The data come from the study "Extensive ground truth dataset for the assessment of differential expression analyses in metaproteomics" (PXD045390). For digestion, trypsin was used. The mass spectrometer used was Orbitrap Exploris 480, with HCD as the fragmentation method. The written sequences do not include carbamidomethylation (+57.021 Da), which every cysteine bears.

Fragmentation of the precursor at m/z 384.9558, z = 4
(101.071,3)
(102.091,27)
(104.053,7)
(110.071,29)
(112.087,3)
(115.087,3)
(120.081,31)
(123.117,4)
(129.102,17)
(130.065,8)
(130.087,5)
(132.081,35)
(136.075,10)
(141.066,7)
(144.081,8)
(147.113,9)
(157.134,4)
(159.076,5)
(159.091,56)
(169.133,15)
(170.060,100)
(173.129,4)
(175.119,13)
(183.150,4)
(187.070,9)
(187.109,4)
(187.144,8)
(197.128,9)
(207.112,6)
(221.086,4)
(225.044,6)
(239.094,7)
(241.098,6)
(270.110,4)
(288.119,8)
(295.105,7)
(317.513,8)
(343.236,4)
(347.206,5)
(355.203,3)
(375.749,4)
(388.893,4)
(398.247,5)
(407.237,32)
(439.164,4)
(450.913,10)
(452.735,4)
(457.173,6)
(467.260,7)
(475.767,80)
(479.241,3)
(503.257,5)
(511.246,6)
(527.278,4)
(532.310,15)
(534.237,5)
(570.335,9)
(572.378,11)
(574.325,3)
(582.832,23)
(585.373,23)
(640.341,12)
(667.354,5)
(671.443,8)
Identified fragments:
  101.071 immonium Q
  110.071 immonium H
  112.087 immonium R-NH3
  159.091 immonium W
  175.119 y1
  270.110 int. ADT-H2O
  288.119 int. ADT
  317.513 y8+++
  355.203 y9+++
  388.893 y10+++
  407.237 y7++
  450.913 y12+++
  475.767 y8++
  532.310 y9++
  570.335 y5
  574.325 y10-NH3++
  582.832 y10++
  640.341 y11++
  667.354 y12-NH3++
Ranked matches:
#1 WADTIHSRPAVQR 0.99
PTMs: none
Molecular formula: C67H105N23O19
Mass error: -1.0 ppm
Matched intensity: 40%
Bond coverage: 8 of 12
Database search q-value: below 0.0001
Observed mass: 1535.794 Da
Order taken from the database: S7-R8, P9-Q12